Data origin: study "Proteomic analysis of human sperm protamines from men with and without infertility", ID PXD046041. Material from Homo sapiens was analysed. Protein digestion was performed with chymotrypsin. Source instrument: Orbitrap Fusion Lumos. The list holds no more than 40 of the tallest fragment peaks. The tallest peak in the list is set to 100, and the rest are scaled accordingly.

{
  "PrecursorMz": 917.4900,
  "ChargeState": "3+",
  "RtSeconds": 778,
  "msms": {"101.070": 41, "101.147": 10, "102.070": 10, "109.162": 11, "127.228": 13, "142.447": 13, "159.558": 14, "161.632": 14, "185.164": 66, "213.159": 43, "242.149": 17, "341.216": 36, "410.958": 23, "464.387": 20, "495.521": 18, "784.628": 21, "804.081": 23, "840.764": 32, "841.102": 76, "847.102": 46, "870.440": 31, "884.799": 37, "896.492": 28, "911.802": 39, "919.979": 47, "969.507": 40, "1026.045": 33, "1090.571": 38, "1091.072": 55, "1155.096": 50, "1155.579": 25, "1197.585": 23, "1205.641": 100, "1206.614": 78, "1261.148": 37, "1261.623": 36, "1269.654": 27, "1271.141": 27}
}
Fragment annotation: imm(Q) = 101.07 | a2 = 185.16 | b2 = 213.16 | internal-LQ = 242.15 | b3 = 341.22 | y20+++ = 804.08 | y14++ = 870.44 | parent-NH3+++ = 911.80 | y15++ = 919.98 | y16++ = 969.51 | y17++ = 1026.05 | y18++ = 1090.57 | y18++ isotope = 1091.07 | y19++ = 1155.10 | y20++ = 1205.64 | y21-NH3++ = 1261.15 | y21++ = 1269.65
Proposed peptide: VLQTEELVVNKQQRETKNSHQNK
Chance of being right: 0.90
Other contenders: nothing close
Theoretical neutral mass: 2749.4471 Da
Mass error: +0.4 ppm
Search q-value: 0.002
Protein: Semenogelin-2 (SEMG2, Q02383)
Organism: Homo sapiens
Peptide ends: one end was not made by the enzyme